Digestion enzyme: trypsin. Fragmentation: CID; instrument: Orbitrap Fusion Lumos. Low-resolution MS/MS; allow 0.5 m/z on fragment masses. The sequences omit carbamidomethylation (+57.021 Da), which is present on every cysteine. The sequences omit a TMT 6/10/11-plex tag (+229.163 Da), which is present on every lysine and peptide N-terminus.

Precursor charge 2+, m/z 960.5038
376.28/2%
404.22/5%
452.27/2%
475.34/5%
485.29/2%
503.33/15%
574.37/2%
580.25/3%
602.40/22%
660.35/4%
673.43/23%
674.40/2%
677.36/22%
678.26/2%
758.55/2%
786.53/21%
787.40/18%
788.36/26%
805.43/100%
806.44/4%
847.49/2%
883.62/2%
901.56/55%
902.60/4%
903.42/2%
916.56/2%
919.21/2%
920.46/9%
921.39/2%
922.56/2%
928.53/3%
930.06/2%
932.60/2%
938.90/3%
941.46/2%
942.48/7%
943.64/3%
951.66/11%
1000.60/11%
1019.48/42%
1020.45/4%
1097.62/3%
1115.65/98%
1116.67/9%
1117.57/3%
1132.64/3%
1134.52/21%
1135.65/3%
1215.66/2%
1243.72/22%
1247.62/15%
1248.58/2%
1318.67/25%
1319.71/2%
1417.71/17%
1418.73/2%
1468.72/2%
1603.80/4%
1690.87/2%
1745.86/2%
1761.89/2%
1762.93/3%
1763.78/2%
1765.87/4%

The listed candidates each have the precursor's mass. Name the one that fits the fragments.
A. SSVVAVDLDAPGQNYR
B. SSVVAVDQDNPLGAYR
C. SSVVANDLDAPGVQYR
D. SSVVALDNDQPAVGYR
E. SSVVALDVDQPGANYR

E = SSVVALDVDQPGANYR.

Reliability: 99%
Peak assignments: 805.43 (y7); 1115.65 (b9); 901.56 (b7); 1019.48 (y9); 788.36 (y7-NH3); 1318.67 (y12); 673.43 (b5); 677.36 (y6); 602.40 (b4); 1243.72 (b10); 786.53 (b6); 1134.52 (y10); 1417.71 (y13); 503.33 (b3); 1247.62 (y11); 1000.60 (b8); 951.66 (precursor-H2O++); 920.46 (y8); 1116.67 (b9 13C); 404.22 (b2); 475.34 (a3); 1603.80 (y15); 806.44 (y7 13C); 660.35 (y6-NH3); 902.60 (b7 13C); 1020.45 (y9 13C); 580.25 (y5); 1135.65 (y10 13C); 1097.62 (b9-H2O); 574.37 (a4); 1418.73 (y13 13C); 1248.58 (y11 13C); 1319.71 (y12 13C); 921.39 (y8 13C); 758.55 (a6); 1468.72 (b13); 1215.66 (a10); 678.26 (y6 13C); 1745.86 (b15); 485.29 (b3-H2O); 452.27 (y3); 674.40 (b5 13C); 883.62 (b7-H2O); 376.28 (a2)